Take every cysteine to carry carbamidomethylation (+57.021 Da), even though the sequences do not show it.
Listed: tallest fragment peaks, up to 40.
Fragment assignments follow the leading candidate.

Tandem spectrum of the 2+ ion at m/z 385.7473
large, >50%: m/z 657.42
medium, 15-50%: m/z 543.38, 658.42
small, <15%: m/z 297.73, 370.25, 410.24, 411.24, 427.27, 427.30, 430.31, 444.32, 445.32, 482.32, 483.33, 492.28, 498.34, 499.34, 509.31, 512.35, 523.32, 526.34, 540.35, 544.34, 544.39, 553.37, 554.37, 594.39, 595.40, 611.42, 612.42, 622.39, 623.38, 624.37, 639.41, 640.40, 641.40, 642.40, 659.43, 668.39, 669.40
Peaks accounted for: 444.32 y4, 543.38 y5 +V, 657.42 y6 +N, 483.33 b4, 540.35 b5 +G, 639.41 b6 +V, 427.27 y4-NH3, 526.34 y5-NH3, 640.40 y6-NH3, 523.32 b5-NH3, 622.39 b6-NH3, 611.42 a6, 544.34 y5 iso1, 641.40 y6-NH3 iso1, 658.42 y6 iso1
Candidates:
  INVRGVL 0.99
Chemical formula: C34H63N11O9 | Calculated mass: 769.4810 Da | Bonds covered: 6 of 6 | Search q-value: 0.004 | Protein match: Interphotoreceptor matrix proteoglycan 2 (IMPG2, Q9BZV3) | Location: 383-389 | Species: Homo sapiens | Precursor neutral mass: 769.480 Da | Residues the ladder does not order: none

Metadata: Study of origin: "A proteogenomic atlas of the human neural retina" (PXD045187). Biological source: Homo sapiens. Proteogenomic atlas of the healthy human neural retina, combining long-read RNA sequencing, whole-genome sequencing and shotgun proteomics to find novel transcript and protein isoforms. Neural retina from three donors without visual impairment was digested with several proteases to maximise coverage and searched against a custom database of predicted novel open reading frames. Sample details: material: neural retina; clinical group: healthy (no visual impairment). The digesting enzyme was chymotrypsin. Mass spectrometer used: timsTOF Pro 2. Fragment tolerance: 0.5 m/z.